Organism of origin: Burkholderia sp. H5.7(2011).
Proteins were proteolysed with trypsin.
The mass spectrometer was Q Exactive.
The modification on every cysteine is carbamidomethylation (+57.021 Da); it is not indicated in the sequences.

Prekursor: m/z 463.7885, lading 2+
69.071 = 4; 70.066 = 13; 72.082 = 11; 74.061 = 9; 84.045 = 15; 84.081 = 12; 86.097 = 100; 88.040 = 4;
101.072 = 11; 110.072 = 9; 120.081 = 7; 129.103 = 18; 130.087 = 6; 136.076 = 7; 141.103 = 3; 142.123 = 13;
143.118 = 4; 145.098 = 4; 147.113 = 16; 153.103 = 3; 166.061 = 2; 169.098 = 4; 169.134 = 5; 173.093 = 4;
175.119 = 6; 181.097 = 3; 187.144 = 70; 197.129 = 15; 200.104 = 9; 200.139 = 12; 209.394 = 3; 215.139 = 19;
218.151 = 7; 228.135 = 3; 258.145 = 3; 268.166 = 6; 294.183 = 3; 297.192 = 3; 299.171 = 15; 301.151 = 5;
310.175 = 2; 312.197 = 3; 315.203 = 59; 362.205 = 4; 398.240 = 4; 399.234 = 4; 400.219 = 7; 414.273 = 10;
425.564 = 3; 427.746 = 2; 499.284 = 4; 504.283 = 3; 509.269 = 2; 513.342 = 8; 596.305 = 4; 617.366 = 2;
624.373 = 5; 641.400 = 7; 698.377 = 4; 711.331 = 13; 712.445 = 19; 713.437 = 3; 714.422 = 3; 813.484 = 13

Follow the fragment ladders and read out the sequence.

The precursor appears at m/z 463.7885 with charge 2+; its neutral mass is 925.562 Da.

The y-ion series, read from the C-terminus, with a start of 19.018 (water plus a proton):
y1 147.113: +128.095 = K
y2 218.151: +71.038 = A
y3 315.203: +97.052 = P
y4 414.273: +99.070 = V
y5 513.342: +99.069 = V
y6 641.400: +128.058 = Q
y7 712.445: +71.045 = A
y8 813.484: +101.039 = T
Step from the last y ion to MH+: 113.09 = L/I

The peptide assignment is ITAQVVPAK, for which the calculated mass is 925.560 Da. The steps do not tell L from I, so the letters chosen there are not shown by the ladders.

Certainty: high
Interpreted peaks: 147.113 (y_1+); 218.151 (y_2+); 315.203 (y_3+); 414.273 (y_4+); 513.342 (y_5+); 641.400 (y_6+); 712.445 (y_7+); 813.484 (y_8+); 215.139 (b_2+); 129.103 (y_1-H2O+); 130.087 (y_1-NH3+); 200.139 (y_2-H2O+); 297.192 (y_3-H2O+); 624.373 (y_6-NH3+); 398.240 (y_8-H2O++); 197.129 (b_2-H2O+); 268.166 (b_3-H2O+); 187.144 (a_2+); 141.103 (int PA-CO); 145.098 (int TA-CO); 169.098 (int PA); 173.093 (int TA); 200.104 (int AQ); 228.135 (int QV); 299.171 (int AQV); 301.151 (int TAQ); 400.219 (int TAQV); 70.066 (immonium P); 72.082 (immonium V); 74.061 (immonium T); 84.045 (immonium Q-NH3); 84.081 (immonium K-NH3); 86.097 (immonium L/I); 101.072 (immonium Q)